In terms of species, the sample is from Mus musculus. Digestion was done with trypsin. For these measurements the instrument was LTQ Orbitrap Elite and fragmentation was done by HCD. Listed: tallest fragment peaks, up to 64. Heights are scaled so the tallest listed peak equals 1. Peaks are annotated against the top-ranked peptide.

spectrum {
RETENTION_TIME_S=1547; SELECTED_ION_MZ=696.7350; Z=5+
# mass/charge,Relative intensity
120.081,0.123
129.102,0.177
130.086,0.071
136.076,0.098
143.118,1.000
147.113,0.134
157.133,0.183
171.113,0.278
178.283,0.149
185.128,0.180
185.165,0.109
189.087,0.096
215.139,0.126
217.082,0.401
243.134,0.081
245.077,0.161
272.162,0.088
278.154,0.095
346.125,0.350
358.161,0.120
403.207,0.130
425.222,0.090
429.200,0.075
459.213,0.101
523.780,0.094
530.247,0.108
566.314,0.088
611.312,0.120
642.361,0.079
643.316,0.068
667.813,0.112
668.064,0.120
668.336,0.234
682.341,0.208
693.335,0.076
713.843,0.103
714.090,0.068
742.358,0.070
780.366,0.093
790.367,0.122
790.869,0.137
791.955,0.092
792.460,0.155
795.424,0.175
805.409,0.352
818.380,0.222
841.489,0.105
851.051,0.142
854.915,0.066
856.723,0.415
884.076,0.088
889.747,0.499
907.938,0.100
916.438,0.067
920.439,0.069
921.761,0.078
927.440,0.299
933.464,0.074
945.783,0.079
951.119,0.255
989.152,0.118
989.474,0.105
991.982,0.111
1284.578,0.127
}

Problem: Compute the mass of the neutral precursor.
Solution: 3478.639 Da, calculated as (m/z − 1.00728) × 5.

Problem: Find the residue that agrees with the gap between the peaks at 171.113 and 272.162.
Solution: Here the gap is 101.049, a match for threonine (T) with its residue mass of 101.048.

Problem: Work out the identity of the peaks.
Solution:
* 147.113 = y1 +K
* 278.154 = y2 +M
* 425.222 = y3 +F
* 668.336 = y6 +GSV
* 805.409 = y7 +H
* 403.207 = y7 2+
* 933.464 = y8 +Q
* 523.780 = y9 2+ +L
* 790.367 = y14 2+
* 742.358 = y19 3+
* 780.366 = y20 3+ +N
* 818.380 = y21 3+ +N
* 1284.578 = y22 2+ +D
* 856.723 = y22 3+
* 889.747 = y23 3+ +V
* 927.440 = y24 3+ +L
* 951.119 = y25 3+ +A
* 171.113 = b2 +GL
* 272.162 = b3 +T
* 129.102 = y1-H2O
* 130.086 = y1-NH3
* 916.438 = y8-NH3
* 682.341 = b7-H2O
* 795.424 = b8-H2O
* 143.118 = a2
* 693.335 = precursor-NH3 5+
* 157.133 = internal LA-CO
* 185.128 = internal LA
* 189.087 = internal TD-CO
* 215.139 = internal LT
* 217.082 = internal TD
* 243.134 = internal EL
* 245.077 = internal DE
* 346.125 = internal TDE
* 358.161 = internal DEL
* 429.200 = internal DELA
* 120.081 = Imm-F
* 790.869 = y14 2+ isotope

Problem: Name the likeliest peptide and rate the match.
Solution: GLTDELALVDNNEEKMKGETMDLQHGSVFMK (0.99)

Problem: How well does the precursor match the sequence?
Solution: Against the calculated m/z of 696.7356, the error is -0.9 ppm.

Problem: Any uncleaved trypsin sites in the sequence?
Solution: Missed cleavage count: 2; located after K15 and K17.